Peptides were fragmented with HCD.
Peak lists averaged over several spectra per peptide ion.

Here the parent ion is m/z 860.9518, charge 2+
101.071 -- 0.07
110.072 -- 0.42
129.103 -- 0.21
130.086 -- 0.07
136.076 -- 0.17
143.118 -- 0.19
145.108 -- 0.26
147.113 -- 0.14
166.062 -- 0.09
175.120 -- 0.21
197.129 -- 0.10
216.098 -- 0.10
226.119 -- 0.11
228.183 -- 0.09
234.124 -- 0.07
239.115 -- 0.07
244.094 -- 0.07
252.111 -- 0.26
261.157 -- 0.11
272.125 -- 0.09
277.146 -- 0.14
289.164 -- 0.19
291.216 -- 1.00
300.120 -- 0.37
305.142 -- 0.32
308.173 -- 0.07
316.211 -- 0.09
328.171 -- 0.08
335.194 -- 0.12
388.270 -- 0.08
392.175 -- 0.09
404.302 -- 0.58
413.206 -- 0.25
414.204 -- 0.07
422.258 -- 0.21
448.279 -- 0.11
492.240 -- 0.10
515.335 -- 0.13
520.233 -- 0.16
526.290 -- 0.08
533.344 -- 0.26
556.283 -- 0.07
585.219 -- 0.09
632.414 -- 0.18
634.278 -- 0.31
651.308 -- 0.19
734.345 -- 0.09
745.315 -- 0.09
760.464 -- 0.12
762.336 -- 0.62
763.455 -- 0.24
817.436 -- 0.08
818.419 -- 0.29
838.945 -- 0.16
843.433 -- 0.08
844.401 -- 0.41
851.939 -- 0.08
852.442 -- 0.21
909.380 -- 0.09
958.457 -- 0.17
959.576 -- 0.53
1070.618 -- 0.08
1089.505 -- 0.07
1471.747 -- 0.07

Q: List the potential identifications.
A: [+144.1021]-C[+57.0215]SQNQPVMVELK[+144.1021]
Reliability: firm

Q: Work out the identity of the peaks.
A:
y1 291.216
b5 762.336
y2 404.302
y7 959.576
b1 305.142
b4 634.278
tag ion 145.108
y3 533.344
y5 763.455
prec-NH3++ 852.442
y4 632.414
b7 958.457
b3 520.233
a1 277.146
y3-H2O 515.335
int(QP) 226.119
int(SQ) 216.098
int(PV) 197.129
a3 492.240
a5 734.345
b5-NH3 745.315
b2 392.175
y8-NH3 1070.618
int(PVM) 328.171
int(PVMVE) 556.283
b8 1089.505
Q immonium 101.071

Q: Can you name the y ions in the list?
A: y1, y2, y3, y4, y5 and y7.

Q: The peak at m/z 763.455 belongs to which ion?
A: m/z 763.455 represents y5, namely the last 5 residues (MVELK), charge 1+.

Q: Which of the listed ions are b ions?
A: b1, b2, b3, b4, b5, b7 and b8.